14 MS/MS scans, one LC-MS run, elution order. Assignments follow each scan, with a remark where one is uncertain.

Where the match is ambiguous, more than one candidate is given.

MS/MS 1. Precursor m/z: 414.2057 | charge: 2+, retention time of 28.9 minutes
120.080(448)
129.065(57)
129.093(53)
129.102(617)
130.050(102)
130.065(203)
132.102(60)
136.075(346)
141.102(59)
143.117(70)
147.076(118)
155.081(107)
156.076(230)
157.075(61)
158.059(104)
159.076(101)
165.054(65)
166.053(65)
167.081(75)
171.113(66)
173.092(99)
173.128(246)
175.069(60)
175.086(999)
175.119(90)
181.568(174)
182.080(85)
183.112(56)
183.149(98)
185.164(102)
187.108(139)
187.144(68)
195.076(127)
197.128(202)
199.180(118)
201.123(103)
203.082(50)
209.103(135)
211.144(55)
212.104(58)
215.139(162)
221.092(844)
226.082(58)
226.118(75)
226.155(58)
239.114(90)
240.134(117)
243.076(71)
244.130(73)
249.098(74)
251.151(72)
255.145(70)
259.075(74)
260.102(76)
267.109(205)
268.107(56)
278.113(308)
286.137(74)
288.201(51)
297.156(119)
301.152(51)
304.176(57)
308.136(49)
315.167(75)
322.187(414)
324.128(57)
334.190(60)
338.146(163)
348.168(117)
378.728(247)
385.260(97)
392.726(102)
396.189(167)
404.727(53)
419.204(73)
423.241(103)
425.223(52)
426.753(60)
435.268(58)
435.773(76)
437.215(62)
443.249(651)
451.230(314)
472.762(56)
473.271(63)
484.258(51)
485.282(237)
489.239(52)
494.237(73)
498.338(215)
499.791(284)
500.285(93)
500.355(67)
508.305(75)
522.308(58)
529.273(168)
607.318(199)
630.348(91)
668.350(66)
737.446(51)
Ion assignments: 322.187 [y2 +RF]; 437.215 [y3 +D]; 494.237 [y4 +G]; 607.318 [y5 +L]; 221.092 [b2 +GY]; 304.176 [y2-H2O]; 419.204 [y3-H2O]; 203.082 [b2-H2O]; 120.080 [Imm-F]; 136.075 [Imm-Y]
Sequence: GYLGDRF
Certainty: medium, 65%

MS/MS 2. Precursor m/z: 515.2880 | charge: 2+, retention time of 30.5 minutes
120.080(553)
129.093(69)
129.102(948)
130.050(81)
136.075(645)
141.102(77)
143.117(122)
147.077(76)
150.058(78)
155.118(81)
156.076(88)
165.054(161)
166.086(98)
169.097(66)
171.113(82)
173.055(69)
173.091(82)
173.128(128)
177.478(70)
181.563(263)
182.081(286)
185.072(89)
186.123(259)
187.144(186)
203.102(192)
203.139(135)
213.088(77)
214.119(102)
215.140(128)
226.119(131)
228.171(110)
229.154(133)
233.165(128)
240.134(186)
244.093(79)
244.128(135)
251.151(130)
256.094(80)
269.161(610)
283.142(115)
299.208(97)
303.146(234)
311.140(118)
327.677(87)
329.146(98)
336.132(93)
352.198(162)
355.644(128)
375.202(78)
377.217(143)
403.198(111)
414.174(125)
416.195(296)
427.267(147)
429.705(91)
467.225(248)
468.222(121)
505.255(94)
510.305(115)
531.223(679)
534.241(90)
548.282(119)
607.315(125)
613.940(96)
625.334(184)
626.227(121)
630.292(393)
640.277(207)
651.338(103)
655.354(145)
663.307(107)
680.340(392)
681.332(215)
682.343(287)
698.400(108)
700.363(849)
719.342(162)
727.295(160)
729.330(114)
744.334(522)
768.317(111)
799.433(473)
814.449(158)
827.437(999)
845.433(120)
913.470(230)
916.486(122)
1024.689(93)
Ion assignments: -
Sequence: unidentified

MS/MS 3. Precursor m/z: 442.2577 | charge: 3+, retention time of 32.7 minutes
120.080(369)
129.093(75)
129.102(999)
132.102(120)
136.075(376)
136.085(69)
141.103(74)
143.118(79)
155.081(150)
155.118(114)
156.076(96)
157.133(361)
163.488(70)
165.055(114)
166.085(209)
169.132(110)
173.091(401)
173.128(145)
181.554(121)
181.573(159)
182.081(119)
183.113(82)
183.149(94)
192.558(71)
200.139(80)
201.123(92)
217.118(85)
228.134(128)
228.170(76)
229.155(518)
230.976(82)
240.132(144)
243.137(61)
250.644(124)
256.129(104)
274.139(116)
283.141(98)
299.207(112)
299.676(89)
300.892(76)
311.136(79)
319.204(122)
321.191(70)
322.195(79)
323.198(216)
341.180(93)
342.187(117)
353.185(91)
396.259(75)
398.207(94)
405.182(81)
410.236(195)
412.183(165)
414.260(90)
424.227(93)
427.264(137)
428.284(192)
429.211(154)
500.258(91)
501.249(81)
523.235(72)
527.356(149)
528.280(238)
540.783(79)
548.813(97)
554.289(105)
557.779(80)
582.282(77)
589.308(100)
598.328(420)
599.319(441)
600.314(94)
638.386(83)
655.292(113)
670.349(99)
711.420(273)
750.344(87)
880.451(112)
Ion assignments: 132.102 [y1 +L]; 229.155 [y2 +P]; 428.284 [y4 +KA]; 527.356 [y5 +V]; 429.211 [b4]; 528.280 [b5 +V]; 599.319 [b6 +A]; 670.349 [b7 +A]; 548.813 [b11^2+]; 638.386 [y6-NH3]; 283.141 [b3-NH3]; 412.183 [b4-NH3]; 256.129 [b5-NH3^2+]; 582.282 [b6-NH3]; 880.451 [b9-NH3]; 299.207 [internal VKA]; 396.259 [internal VKAP]; 427.264 [internal AQVK]
Sequence: NGKEVAAQVKAPL
Certainty: high, 99%

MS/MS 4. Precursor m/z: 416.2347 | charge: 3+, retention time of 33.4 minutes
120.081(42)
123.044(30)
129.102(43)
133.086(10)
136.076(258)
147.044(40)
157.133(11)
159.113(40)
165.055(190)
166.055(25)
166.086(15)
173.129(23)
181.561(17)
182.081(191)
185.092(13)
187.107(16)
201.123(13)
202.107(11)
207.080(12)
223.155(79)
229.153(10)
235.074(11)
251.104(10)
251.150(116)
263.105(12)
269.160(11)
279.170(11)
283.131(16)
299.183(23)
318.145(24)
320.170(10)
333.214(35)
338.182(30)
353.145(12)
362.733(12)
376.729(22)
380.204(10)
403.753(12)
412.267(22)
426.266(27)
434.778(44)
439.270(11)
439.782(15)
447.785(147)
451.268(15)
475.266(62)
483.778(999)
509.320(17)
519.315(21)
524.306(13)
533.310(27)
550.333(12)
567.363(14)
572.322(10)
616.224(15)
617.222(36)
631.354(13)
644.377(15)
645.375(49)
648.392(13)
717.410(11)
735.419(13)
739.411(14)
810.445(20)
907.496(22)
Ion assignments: 182.081 [y1 +Y]; 299.183 [b3 +RAA]; 509.320 [b5 +PI]; 333.214 [b6^2+ +R]; 376.729 [b7^2+ +S]; 426.266 [b8^2+ +V]; 483.778 [b9^2+ +D]; 533.310 [b10^2+ +V]; 648.392 [b6-NH3]; 475.266 [b9-NH3^2+]; 524.306 [b10-H2O^2+]; 159.113 [internal SV-CO]; 187.107 [internal SV]; 136.076 [Imm-Y]
Sequence: RAAPIRSVDVY
Certainty: high, 98%

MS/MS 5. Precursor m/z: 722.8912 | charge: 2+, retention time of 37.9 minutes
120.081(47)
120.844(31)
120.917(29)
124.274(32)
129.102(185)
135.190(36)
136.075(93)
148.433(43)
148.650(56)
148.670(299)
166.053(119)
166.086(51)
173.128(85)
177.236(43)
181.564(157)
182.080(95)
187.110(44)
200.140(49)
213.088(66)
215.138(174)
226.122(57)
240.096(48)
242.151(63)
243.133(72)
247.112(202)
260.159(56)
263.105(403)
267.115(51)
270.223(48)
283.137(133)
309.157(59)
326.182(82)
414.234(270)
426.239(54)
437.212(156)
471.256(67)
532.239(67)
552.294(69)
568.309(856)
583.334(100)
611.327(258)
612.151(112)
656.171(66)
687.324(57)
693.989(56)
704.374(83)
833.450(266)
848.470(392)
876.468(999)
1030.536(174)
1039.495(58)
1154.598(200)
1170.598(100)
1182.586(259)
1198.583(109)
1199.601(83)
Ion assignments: -
Sequence: no reliable match

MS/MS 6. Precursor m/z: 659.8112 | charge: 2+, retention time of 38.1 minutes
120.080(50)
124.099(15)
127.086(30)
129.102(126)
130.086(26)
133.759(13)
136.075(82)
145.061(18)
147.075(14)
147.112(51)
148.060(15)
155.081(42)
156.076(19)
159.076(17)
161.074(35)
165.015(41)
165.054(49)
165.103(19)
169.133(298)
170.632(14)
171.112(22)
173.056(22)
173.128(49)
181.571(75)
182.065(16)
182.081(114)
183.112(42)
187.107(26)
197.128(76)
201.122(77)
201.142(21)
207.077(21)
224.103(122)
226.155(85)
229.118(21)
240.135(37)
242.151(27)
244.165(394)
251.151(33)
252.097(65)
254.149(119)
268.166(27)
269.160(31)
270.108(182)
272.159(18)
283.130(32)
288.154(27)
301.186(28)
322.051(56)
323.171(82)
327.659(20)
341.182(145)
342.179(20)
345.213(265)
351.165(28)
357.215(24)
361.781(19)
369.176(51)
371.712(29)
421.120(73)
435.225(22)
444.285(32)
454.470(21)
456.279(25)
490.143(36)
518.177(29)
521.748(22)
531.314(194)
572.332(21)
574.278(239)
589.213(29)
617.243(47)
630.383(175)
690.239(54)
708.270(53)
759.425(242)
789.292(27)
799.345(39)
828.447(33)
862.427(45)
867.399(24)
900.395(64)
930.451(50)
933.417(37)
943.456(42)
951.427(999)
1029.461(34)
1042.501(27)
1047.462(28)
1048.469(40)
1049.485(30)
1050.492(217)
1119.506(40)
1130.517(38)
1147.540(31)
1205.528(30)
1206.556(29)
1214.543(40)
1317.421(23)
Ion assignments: 182.081 [y1 +Y]; 283.130 [y2 +T]; 799.345 [y7]; 900.395 [y8 +T]; 1047.462 [y9 +F]; 1205.528 [y11 +SA]; 201.122 [b2 +LS]; 272.159 [b3 +A]; 1029.461 [y9-H2O]; 183.112 [b2-H2O]; 254.149 [b3-H2O]; 173.128 [a2]; 244.165 [a3]; 120.080 [Imm-F]; 136.075 [Imm-Y]
Sequence: LSAFTSKDEGTY
Certainty: fairly high, 95%

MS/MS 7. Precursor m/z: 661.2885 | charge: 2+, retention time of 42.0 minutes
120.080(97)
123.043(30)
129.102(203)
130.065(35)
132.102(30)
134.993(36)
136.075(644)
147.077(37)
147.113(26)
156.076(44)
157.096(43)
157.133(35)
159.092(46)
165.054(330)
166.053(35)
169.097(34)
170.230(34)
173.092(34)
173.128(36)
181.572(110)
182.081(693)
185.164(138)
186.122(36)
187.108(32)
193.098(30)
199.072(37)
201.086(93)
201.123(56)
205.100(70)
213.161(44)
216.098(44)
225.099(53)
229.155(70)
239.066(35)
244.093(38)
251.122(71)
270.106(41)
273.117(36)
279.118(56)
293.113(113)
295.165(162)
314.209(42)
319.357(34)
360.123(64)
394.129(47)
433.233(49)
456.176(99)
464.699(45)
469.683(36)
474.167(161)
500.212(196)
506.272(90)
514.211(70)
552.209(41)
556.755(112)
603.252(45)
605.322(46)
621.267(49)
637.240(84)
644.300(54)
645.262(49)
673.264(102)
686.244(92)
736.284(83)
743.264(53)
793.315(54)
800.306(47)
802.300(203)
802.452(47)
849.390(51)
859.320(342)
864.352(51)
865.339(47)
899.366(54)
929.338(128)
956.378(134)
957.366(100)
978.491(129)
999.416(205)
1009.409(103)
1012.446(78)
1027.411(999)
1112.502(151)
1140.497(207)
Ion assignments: 182.081 [y1 +Y]; 295.165 [y2 +L]; 673.264 [b6]; 802.300 [b7 +E]; 859.320 [b8 +G]; 956.378 [b9 +P]; 1027.411 [b10 +A]; 514.211 [b10^2+]; 1140.497 [b11 +L]; 1012.446 [y9-H2O]; 469.683 [b9-H2O^2+]; 1009.409 [b10-H2O]; 645.262 [a6]; 999.416 [a10]; 1112.502 [a11]; 169.097 [internal PA]; 136.075 [Imm-Y]
Sequence: AGYDEHEGPALY
Certainty: fairly high, 95%

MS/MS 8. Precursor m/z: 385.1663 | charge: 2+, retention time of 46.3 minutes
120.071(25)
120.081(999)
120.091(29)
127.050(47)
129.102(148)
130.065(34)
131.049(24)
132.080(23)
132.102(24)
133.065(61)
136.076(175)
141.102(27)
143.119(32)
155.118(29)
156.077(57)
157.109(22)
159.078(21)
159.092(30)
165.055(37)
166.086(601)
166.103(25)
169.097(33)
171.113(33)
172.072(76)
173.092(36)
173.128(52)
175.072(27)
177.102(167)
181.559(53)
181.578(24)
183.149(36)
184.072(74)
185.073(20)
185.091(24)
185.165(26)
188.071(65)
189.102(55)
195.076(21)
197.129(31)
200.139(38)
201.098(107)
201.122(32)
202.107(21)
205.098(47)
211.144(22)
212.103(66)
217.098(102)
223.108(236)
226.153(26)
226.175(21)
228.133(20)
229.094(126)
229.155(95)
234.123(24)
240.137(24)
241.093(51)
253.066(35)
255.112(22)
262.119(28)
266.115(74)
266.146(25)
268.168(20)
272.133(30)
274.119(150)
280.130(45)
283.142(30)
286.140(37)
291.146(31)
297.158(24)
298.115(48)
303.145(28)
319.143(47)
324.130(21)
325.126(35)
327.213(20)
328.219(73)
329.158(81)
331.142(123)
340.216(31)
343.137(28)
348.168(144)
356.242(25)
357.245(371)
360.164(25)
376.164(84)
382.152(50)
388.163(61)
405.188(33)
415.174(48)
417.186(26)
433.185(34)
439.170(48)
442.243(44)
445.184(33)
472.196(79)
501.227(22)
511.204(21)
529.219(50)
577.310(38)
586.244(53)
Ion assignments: 166.086 [y1 +F]; 223.108 [y2 +G]; 280.130 [y3 +G]; 172.072 [b3 +GGG]; 229.094 [b4 +G]; 376.164 [b5 +F]; 433.185 [b6 +G]; 205.098 [y2-H2O]; 262.119 [y3-H2O]; 319.143 [y4-H2O]; 415.174 [b6-H2O]; 472.196 [b7-H2O]; 529.219 [b8-H2O]; 586.244 [b9-H2O]; 201.098 [a4]; 348.168 [a5]; 405.188 [a6]; 120.081 [Imm-F]
Sequence: GGGGFGGGGF
Certainty: fairly high, 95%

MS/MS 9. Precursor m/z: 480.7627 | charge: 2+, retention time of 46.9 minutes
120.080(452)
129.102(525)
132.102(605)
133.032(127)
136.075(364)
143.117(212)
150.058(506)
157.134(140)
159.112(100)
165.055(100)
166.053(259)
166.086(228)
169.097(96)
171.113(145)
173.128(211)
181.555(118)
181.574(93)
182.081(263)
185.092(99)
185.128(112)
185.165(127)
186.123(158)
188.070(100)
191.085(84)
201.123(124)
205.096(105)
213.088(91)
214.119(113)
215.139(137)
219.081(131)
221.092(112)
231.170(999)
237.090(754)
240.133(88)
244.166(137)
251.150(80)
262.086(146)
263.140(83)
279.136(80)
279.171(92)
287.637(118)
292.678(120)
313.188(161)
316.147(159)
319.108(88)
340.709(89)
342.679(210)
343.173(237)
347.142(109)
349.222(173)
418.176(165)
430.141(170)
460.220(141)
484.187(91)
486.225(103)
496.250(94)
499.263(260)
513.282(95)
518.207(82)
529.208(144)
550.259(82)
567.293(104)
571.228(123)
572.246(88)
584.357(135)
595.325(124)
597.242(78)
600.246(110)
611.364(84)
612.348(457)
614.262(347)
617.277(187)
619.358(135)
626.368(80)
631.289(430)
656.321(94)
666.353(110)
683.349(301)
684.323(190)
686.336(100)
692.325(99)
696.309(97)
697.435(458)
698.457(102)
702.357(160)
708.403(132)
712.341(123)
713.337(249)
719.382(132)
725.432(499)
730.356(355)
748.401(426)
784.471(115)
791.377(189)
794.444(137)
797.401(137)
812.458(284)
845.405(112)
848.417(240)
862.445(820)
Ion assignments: 132.102 [y1 +L]; 231.170 [y2 +V]; 185.128 [b2 +IA]; 313.188 [b3 +Q]; 460.220 [b4 +M[+15.9949]]; 631.289 [b6 +NG]; 730.356 [b7 +V]; 614.262 [b6-NH3]; 666.353 [b7-CH4SO]; 712.341 [b7-H2O]; 713.337 [b7-NH3]; 157.134 [a2]; 702.357 [a7]
Sequence: IAQM[+15.9949]NGVVL
Certainty: fairly high, 95%

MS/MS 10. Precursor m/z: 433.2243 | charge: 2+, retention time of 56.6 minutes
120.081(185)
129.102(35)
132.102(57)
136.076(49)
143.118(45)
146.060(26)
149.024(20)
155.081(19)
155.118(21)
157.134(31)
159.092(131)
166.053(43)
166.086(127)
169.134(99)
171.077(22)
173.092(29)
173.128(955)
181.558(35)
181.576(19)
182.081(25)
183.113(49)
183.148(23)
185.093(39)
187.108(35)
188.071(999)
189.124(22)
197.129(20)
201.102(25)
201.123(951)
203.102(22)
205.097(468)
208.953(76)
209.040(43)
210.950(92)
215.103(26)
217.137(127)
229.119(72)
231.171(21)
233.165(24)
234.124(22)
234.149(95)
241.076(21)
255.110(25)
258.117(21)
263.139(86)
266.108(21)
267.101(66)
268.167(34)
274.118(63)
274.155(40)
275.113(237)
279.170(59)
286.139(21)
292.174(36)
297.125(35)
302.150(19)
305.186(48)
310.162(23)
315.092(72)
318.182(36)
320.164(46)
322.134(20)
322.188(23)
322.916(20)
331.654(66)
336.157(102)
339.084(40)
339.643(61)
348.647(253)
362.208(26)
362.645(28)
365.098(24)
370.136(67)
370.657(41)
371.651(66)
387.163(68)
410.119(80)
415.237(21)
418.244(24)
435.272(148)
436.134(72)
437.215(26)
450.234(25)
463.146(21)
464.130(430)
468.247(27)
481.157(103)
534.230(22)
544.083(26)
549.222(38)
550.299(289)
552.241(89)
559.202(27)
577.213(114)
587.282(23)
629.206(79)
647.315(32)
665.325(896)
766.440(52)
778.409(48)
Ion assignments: 132.102 [y1 +L]; 279.170 [y2 +F]; 435.272 [y3 +R]; 550.299 [y4 +D]; 665.325 [y5 +D]; 778.409 [y6 +L]; 201.123 [b2 +SL]; 587.282 [b5 +DDR]; 418.244 [y3-NH3]; 647.315 [y5-H2O]; 183.113 [b2-H2O]; 173.128 [a2]; 387.163 [internal DDR]; 534.230 [internal DDRF]; 120.081 [Imm-F]
Sequence: SLDDRFL
Certainty: high, 98%

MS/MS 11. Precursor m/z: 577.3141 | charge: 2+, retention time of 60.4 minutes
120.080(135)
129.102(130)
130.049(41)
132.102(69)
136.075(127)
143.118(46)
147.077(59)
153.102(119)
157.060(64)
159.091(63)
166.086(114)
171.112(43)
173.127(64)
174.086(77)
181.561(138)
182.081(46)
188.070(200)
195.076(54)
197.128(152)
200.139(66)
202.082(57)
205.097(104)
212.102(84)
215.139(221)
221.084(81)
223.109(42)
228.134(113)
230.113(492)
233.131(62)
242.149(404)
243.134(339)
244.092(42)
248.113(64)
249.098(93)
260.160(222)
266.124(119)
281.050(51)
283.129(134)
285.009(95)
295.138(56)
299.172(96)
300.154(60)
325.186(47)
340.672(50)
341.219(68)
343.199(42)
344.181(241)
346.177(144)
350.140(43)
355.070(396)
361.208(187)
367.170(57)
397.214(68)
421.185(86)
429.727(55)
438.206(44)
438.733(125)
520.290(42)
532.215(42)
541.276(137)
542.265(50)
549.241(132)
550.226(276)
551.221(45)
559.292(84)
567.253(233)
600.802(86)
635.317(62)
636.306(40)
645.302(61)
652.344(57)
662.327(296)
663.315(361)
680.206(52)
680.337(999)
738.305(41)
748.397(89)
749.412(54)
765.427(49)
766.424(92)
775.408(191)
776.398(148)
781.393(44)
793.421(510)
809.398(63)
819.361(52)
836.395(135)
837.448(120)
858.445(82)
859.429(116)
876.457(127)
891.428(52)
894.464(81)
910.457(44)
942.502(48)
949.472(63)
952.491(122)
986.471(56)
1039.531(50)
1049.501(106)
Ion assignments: 132.102 [y1 +L]; 260.160 [y2 +Q]; 361.208 [y3 +T]; 266.124 [b2 +QH]; 367.170 [b3 +T]; 438.206 [b4 +A]; 567.253 [b5 +E]; 680.337 [b6 +L]; 340.672 [b6^2+]; 793.421 [b7 +I]; 397.214 [b7^2+]; 894.464 [b8 +T]; 242.149 [y2-H2O]; 243.134 [y2-NH3]; 343.199 [y3-H2O]; 344.181 [y3-NH3]; 248.113 [b2-H2O]; 249.098 [b2-NH3]; 421.185 [b4-NH3]; 549.241 [b5-H2O]; 550.226 [b5-NH3]; 662.327 [b6-H2O]; 663.315 [b6-NH3]; 775.408 [b7-H2O]; 776.398 [b7-NH3]; 876.457 [b8-H2O]; 438.733 [b8-H2O^2+]; 652.344 [a6]; 765.427 [a7]; 197.128 [internal IT-H2O]; 212.102 [internal TQ-H2O]; 215.139 [internal IT]; 230.113 [internal TQ]
Sequence: QHTAELITQL
Certainty: high, 99%

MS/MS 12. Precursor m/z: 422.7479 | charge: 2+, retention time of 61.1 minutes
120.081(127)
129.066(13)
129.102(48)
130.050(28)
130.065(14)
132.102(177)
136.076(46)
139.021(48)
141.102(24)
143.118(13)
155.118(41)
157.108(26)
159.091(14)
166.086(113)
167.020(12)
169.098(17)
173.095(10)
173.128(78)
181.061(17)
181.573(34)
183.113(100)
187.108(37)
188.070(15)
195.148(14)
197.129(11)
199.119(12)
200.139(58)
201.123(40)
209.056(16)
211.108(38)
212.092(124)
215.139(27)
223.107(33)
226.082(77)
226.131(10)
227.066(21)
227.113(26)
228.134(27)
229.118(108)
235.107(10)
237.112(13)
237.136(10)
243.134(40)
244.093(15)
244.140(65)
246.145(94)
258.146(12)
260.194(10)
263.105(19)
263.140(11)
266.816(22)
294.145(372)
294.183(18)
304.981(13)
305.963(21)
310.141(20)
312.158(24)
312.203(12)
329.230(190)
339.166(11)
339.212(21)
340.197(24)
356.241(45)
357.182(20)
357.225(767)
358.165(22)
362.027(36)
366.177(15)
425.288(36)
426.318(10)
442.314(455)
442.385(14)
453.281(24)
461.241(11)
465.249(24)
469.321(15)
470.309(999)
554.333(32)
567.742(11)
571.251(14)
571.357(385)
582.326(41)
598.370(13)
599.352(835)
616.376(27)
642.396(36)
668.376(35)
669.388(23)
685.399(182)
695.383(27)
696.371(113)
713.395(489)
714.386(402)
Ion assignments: 132.102 [y1 +L]; 246.145 [y2 +N]; 244.140 [b2 +RS]; 357.225 [b3 +I]; 470.309 [b4 +L]; 599.352 [b5 +E]; 713.395 [b6 +N]; 228.134 [y2-H2O]; 229.118 [y2-NH3]; 358.165 [y3-NH3]; 226.131 [b2-H2O]; 227.113 [b2-NH3]; 339.212 [b3-H2O]; 340.197 [b3-NH3]; 453.281 [b4-NH3]; 582.326 [b5-NH3]; 695.383 [b6-H2O]; 696.371 [b6-NH3]; 329.230 [a3]; 442.314 [a4]; 571.357 [a5]; 685.399 [a6]; 173.128 [internal SI-CO]; 183.113 [internal SI-H2O]; 201.123 [internal SI]; 215.139 [internal LE-CO]; 226.082 [internal EN-H2O]; 243.134 [internal LE]; 244.093 [internal EN]
Sequence: RSILENL
Certainty: medium, 80%

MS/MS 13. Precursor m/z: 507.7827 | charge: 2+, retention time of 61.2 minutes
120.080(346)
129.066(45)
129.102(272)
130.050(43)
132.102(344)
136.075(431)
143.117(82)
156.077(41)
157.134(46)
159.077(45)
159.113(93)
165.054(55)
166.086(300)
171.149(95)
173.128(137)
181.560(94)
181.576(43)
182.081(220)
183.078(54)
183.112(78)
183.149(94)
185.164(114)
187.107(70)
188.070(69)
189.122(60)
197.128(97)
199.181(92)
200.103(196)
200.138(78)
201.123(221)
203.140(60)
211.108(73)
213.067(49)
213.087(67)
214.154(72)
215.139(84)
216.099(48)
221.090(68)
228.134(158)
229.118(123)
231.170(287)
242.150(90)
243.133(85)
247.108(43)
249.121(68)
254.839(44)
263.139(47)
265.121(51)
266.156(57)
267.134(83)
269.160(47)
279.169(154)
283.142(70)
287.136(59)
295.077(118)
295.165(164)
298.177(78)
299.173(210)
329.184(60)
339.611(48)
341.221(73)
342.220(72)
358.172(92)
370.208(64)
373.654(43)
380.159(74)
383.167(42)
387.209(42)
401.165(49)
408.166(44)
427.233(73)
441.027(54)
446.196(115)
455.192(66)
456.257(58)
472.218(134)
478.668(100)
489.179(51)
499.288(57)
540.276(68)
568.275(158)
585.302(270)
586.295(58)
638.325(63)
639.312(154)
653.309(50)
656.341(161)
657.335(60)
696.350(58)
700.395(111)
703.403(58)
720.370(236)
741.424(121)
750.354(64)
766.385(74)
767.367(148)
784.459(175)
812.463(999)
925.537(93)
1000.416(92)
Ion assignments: 132.102 [y1 +L]; 231.170 [y2 +V]; 159.077 [b2 +AS]; 287.136 [b3 +Q]; 358.172 [b4 +A]; 472.218 [b5 +N]; 585.302 [b6 +I]; 656.341 [b7 +A]; 341.221 [y3-H2O]; 455.192 [b5-NH3]; 568.275 [b6-NH3]; 638.325 [b7-H2O]; 639.312 [b7-NH3]; 766.385 [b8-H2O]; 767.367 [b8-NH3]
Sequence: ASQANIAQVL
Certainty: high, 99%

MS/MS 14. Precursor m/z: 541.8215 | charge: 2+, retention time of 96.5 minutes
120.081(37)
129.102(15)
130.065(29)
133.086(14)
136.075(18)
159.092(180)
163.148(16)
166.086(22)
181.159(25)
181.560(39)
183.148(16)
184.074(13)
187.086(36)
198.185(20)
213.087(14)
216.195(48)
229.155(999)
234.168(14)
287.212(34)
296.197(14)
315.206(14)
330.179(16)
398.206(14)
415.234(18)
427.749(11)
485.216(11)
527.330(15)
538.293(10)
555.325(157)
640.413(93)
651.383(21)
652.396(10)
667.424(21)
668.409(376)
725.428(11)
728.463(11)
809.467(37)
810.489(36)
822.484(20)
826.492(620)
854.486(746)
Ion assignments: 229.155 [y2 +PL]; 415.234 [y3 +W]; 555.325 [b5]; 668.409 [b6 +L]; 854.486 [b7 +W]; 427.749 [b7^2+]; 538.293 [b5-NH3]; 651.383 [b6-NH3]; 527.330 [a5]; 640.413 [a6]; 826.492 [a7]; 159.092 [Imm-W]
Sequence: RVLGELWPL
Certainty: medium, 80%

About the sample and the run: Origin (species): Homo sapiens. Proteins were digested with chymotrypsin. Instrument = Orbitrap Eclipse; fragmentation = HCD.